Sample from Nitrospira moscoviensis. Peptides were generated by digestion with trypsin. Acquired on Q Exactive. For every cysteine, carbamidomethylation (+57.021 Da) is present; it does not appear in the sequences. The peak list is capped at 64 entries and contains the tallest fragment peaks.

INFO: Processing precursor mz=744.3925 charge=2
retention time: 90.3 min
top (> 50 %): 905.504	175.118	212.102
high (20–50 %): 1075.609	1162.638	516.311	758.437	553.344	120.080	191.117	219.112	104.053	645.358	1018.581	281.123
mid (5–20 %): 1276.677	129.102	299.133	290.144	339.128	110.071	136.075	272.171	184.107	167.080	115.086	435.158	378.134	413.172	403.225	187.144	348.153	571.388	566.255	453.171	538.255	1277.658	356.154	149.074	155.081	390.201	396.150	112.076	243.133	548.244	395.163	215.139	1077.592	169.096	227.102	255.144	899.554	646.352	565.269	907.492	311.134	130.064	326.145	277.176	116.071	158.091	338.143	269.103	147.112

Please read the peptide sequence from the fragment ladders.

Charge 2+ and m/z 744.3925 put the neutral mass of the precursor at 1486.770 Da.

y series read C-terminus first; origin at water plus a proton (19.018):
y1 175.118: +156.100 = R
y2 290.144: +115.026 = D
y3 403.225: +113.081 = L/I
y4 516.311: +113.086 = L/I
y5 645.358: +129.047 = E
y6 758.437: +113.079 = L/I
y7 905.504: +147.067 = F
y8 1018.581: +113.077 = L/I
y9 1075.609: +57.028 = G
y10 1162.638: +87.029 = S
y11 1276.677: +114.039 = N
Last y -> MH+ (whole peptide): 211.10 = a gap that fits N + P (order open)

b series | from N-terminus | start H+ (1.007):
b ion 212.102: +211.095 = a gap that fits N + P (order open)
b ion 326.145: +114.043 = N
b ion 413.172: +87.027 = S

The steps fix <gap 211.095>NSGLFLELLDR, where a mass stands for residues that they leave open. Leu and Ile weigh the same, so both are written L.

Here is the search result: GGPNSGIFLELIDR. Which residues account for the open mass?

211.095 Da is GGP, whose residues add up to 211.096.
The peptide's calculated mass is 1486.778 Da.

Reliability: 99%
Fragment matches: [(175.118, "y1"), (290.144, "y2"), (403.225, "y3"), (516.311, "y4"), (645.358, "y5"), (758.437, "y6"), (905.504, "y7"), (1018.581, "y8"), (1075.609, "y9"), (1162.638, "y10"), (1276.677, "y11"), (212.102, "b3"), (326.145, "b4"), (413.172, "b5"), (158.091, "y1-NH3"), (395.163, "b5-H2O"), (396.150, "b5-NH3"), (453.171, "b6-NH3"), (565.269, "b7-H2O"), (566.255, "b7-NH3"), (184.107, "a3"), (155.081, "int GP"), (215.139, "int LE-CO"), (243.133, "int LE"), (281.123, "int PNS-H2O"), (299.133, "int PNS"), (356.154, "int GPNS"), (390.201, "int FLE"), (120.080, "immonium F")]